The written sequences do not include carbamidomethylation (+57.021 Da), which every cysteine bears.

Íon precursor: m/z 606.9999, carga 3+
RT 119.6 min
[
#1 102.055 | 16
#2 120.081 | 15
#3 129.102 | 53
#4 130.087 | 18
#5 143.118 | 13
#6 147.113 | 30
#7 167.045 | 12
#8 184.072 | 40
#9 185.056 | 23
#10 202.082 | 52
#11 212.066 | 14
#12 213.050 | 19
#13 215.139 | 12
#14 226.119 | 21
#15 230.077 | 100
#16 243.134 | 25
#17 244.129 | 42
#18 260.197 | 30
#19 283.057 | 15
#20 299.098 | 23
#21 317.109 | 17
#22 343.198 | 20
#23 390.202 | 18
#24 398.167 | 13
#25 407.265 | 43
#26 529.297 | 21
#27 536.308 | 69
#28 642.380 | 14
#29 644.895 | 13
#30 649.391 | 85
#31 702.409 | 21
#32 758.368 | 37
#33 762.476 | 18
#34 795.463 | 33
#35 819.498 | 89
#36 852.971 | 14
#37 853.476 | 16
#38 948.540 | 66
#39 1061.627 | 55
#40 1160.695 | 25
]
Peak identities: y1 +K 147.113; y2 +L 260.197; y3 +F 407.265; y4 +E 536.308; y5 +I 649.391; y6 +L 762.476; y7 +G 819.498; y8 +E 948.540; y9 +L 1061.627; y10 +V 1160.695; y11(2+) +K 644.895; y12(2+) +D 702.409; y14(2+) +SV 795.463; y15(2+) +D 852.971; b2 +ND 230.077; b3 +S 317.109; b7 758.368; y1-H2O 129.102; y1-NH3 130.087; b2-H2O 212.066; b2-NH3 213.050; b3-H2O 299.098; b4-H2O 398.167; a2 202.082; int(LE-CO) 215.139; int(LE) 243.134; int(DK) 244.129; int(VDK) 343.198; int(IEF) 390.202; imm(E) 102.055; imm(F) 120.081; y15(2+) M+1 853.476
Suggested sequence: NDSVDKVLEGLIEFLK - secure
Mods: none
Molecular formula: C82H135N19O27
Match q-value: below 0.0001

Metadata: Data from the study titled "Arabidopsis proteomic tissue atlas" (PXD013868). Source species: Arabidopsis thaliana. Atlas of the proteome and phosphoproteome of 30 tissues of Arabidopsis thaliana Col-0, with protein complex profiling by size-exclusion chromatography in leaf, flower and root, and a seed protein chase experiment with cycloheximide or MG132 over 8 to 24 h. Each sample was deeply fractionated offline, so runs are fractions of samples. Conditions of this sample: strain: Columbia-0; genotype: wild type. The proteins were cleaved with trypsin. How were the spectra acquired? On Q Exactive HF, using HCD.